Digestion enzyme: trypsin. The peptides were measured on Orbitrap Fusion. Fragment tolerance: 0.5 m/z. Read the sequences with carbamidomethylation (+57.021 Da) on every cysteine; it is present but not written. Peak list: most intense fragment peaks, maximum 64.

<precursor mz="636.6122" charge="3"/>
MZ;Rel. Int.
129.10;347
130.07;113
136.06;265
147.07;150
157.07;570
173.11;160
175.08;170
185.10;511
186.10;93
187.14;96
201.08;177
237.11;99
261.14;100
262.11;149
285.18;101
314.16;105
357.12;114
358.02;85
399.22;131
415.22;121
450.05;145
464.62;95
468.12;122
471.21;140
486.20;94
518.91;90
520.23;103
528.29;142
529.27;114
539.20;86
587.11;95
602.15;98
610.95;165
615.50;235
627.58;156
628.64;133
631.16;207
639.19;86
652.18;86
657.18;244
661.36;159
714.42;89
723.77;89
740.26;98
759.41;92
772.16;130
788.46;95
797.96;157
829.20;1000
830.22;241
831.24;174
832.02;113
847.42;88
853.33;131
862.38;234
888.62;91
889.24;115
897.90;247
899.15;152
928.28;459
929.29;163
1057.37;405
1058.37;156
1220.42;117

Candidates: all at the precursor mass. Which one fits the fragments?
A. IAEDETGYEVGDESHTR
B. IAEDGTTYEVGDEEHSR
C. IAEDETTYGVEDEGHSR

B

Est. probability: 99%
Ions assigned:
ion	m/z
Imm-Y	136.06
a2 or y1-H2O	157.07
y1	175.08
b2	185.10
y2	262.11
b3	314.16
y3	399.22
y7++	415.22
y8++	464.62
b5-H2O	468.12
b5	486.20
y4	528.29
b6	587.11
y10++	610.95
y5-H2O	639.19
y5	657.18
y11++	661.36
y13++	740.26
y6	772.16
y14++	797.96
y7	829.20
y7 isotope	830.22
y15++	862.38
y16++	897.90
y8	928.28
y8 isotope	929.29
y9	1057.37
y9 isotope	1058.37
y10	1220.42